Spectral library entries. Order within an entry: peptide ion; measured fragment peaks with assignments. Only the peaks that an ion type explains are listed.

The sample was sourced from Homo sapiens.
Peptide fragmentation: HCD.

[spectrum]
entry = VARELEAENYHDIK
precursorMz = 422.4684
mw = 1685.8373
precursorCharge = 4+
#m/z, Rel. Int., assignment
102.056, 68, E immonium
110.072, 42, H immonium
129.103, 87, y1-H2O
130.087, 53, y1-NH3
136.076, 50, Y immonium
143.118, 25, a2
147.113, 98, y1
171.113, 13, b2
242.187, 11, y2-H2O
260.198, 100, y2
338.179, 11, y5^2
375.226, 18, y3
395.198, 12, y6^2
416.157, 17, int YHD
450.713, 12, y7-H2O^2
456.257, 19, b4
470.273, 25, int AREL
495.237, 14, y8^2
512.285, 31, y4
529.933, 26, y13^3
530.198, 14, int NYHD
541.350, 10, a5
569.341, 22, b5
675.347, 17, y5
698.385, 11, b6
789.392, 25, y6
Confidence: 99%

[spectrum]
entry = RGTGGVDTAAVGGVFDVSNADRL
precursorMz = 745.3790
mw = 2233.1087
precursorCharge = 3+
#m/z, Rel. Int., assignment
120.081, 26, F immonium
129.103, 15, int GV-CO
157.098, 3, int GV
187.108, 2, int VS
214.119, 21, int GGV
263.103, 13, int FD
285.158, 2, int AVGG
288.203, 26, y2
313.188, 3, int VGGV
362.172, 6, int VFD
403.231, 10, y3
474.268, 7, y4
528.288, 10, b6
588.313, 21, y5
591.304, 3, b14-NH3^2
643.313, 19, b7
658.317, 2, y6-NH3
675.342, 66, y6
726.358, 11, b8-H2O
774.411, 38, y7
787.408, 7, y16-H2O^2
815.404, 37, b9
858.443, 14, a10
868.438, 3, b10-H2O
886.439, 100, b10
889.439, 44, y8
957.517, 10, a11
985.511, 32, b11
1036.508, 69, y9
1042.526, 16, b12
1099.550, 45, b13
1135.586, 6, y10
1170.629, 7, a14
1192.598, 17, y11
1198.622, 18, b14
1249.617, 45, y12
1348.698, 9, y13
Confidence: 99%

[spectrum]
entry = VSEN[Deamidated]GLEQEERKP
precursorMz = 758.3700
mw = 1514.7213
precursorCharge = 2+
#m/z, Rel. Int., assignment
102.055, 7, E immonium
116.071, 10, y1
169.097, 9, b2-H2O
187.108, 10, b2
244.167, 9, y2
298.140, 13, b3-H2O
400.268, 13, y3
529.311, 13, y4
543.286, 100, y9^2
600.792, 46, y10^2
656.316, 14, y11-H2O^2
656.808, 7, y11-NH3^2
658.348, 9, y5
665.314, 24, y11^2
700.834, 33, b12^2
708.835, 50, y12^2
749.355, 13, precursor-H2O^2
786.406, 14, y6
915.449, 27, y7
1085.561, 39, y9
1200.574, 23, y10
Confidence: 99%